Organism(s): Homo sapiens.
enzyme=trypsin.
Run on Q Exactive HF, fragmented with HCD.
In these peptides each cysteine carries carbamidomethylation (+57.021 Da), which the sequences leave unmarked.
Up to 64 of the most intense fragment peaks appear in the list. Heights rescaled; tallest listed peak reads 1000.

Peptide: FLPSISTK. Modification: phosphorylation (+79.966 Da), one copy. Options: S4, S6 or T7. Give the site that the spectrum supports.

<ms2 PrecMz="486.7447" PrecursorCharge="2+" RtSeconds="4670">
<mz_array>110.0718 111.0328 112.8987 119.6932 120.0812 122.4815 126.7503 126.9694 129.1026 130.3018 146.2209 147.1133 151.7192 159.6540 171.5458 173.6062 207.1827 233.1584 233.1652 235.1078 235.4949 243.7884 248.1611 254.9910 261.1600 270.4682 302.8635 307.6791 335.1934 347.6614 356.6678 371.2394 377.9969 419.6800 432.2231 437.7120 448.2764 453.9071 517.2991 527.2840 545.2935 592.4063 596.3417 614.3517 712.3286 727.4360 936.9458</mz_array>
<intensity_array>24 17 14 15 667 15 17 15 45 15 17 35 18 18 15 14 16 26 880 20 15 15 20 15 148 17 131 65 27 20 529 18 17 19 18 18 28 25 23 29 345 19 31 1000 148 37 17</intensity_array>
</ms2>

Fits S4, not S6: y3 at 335.1934 and y4 at 448.2764. When tested against y2 at 248.1611, y3 at 335.1934 and y4 at 448.2764, the placement at S4 holds and the placement at T7 does not. Modification site S4, peptide FLPS[+79.9663]ISTK.

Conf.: 99%
Peak labels:
120.0812  F immonium
129.1026  y1-H2O
147.1133  y1
233.1652  a2
248.1611  y2
261.1600  b2
307.6791  y6-H3PO4++
335.1934  y3
347.6614  y6-H2O++
356.6678  y6++
448.2764  y4
517.2991  y5-H3PO4
614.3517  y6-H3PO4
712.3286  y6
727.4360  y7-H3PO4